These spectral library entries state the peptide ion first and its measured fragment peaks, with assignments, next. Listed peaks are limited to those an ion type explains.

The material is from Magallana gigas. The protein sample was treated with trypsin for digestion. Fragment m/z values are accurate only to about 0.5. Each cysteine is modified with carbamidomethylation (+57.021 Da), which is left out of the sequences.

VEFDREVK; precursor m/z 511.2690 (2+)
[922.52, 5.8] = y7
[876.40, 17.0] = b7 isotope
[875.43, 44.5] = b7
[794.42, 20.8] = y6 isotope
[793.41, 40.4] = y6
[777.35, 37.8] = b6 isotope
[776.38, 100.0] = b6
[775.50, 8.2] = y6-H2O
[647.34, 10.6] = b5
[646.36, 7.5] = y5
[532.35, 10.6] = y4 isotope
[531.30, 28.6] = y4
[501.92, 81.2] = prec-H2O^2
[491.24, 17.0] = b4
[461.85, 26.2] = y7^2
[397.42, 44.6] = y6^2
[246.22, 32.5] = y2
[229.15, 20.8] = b2
[228.19, 9.8] = y2-H2O
[201.11, 21.5] = a2
Probability: 0.99

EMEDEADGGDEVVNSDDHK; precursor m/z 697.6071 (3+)
[915.86, 10.0] = y17^2
[851.56, 40.1] = y16^2
[842.78, 8.4] = y16-H2O^2 or y16-NH3^2
[814.51, 3.5] = y7
[794.06, 22.9] = y15^2
[729.52, 100.0] = y14^2
[715.33, 4.6] = y6
[684.97, 10.4] = y13-H2O^2
[679.65, 9.0] = b13-H2O^2
[636.46, 40.1] = y12^2
[617.28, 3.5] = b5-H2O isotope
[616.22, 11.8] = b5-H2O
[601.36, 2.7] = y5
[487.13, 11.2] = b4-H2O
Probability: 0.99

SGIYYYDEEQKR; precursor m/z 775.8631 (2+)
[1294.52, 9.9] = y9 isotope
[1293.58, 20.3] = y9
[1131.47, 24.6] = y8 isotope
[1130.49, 48.7] = y8
[1113.48, 3.8] = y8-NH3
[968.44, 38.6] = y7 isotope
[967.42, 90.1] = y7
[949.42, 4.9] = y7-H2O
[863.47, 4.4] = b7 isotope
[862.31, 9.9] = b7
[805.35, 12.2] = y6 isotope
[804.38, 39.2] = y6
[766.65, 34.3] = prec-H2O^2
[747.29, 7.3] = b6
[732.57, 8.4] = y11^2
[729.38, 4.7] = b6-H2O
[704.02, 26.7] = y10^2
[690.32, 9.7] = y5 isotope
[689.37, 36.4] = y5
[647.49, 100.0] = y9^2
[584.28, 10.7] = b5
[565.96, 30.0] = y8^2
[561.31, 4.8] = y4 isotope
[560.30, 11.8] = y4
[556.28, 10.6] = a5
[484.29, 6.4] = y7^2
[431.33, 9.3] = y3
[421.20, 8.1] = b4
[403.25, 3.5] = b4-H2O
[393.28, 4.4] = a4
[303.29, 3.4] = y2
[258.16, 6.5] = b3
Probability: 0.99

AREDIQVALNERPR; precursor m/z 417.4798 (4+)
[714.45, 2.1] = b6 isotope
[713.39, 5.6] = b6
[586.31, 3.1] = b5 isotope
[585.27, 10.3] = b5
[541.96, 35.1] = y9^2
[477.94, 100.0] = y8^2
[472.35, 6.5] = b4
[428.43, 42.9] = y3 or y7^2
[406.91, 22.4] = b7^2
[399.35, 11.5] = y10^3
[392.91, 11.4] = y6^2
[361.69, 20.4] = y9^3
[357.40, 41.9] = b3 or b6^2
[279.28, 20.4] = y4^2
[272.23, 8.3] = y2
[255.24, 2.4] = y2-NH3
Probability: 0.99